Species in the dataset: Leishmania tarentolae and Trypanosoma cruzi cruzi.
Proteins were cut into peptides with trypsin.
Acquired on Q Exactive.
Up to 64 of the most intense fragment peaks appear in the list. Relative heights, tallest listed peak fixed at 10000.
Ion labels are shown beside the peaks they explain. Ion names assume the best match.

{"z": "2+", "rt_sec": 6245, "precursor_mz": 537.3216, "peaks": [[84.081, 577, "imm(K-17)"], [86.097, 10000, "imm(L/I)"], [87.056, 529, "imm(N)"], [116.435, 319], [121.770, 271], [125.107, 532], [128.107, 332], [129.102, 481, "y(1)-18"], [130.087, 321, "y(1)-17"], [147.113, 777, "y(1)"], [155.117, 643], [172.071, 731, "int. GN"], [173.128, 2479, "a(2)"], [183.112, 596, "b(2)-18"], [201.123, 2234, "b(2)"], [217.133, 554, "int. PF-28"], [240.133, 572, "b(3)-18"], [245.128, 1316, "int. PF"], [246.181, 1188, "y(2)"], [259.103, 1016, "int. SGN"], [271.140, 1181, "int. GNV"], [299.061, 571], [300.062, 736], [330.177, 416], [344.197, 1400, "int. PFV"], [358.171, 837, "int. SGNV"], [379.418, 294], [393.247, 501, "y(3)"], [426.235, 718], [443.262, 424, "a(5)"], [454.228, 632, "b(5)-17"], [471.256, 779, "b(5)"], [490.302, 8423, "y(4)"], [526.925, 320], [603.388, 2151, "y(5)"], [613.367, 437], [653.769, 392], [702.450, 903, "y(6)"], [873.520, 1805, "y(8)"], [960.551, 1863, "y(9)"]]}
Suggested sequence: LSGNVIPFVK
Probability: 99%
Other possibilities: none
PTMs: none
Mass error: +0.5 ppm
Explained intensity: 88%
Backbone bonds with an ion: 8 of 9
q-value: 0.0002
Stretches of unproven order: G3-N4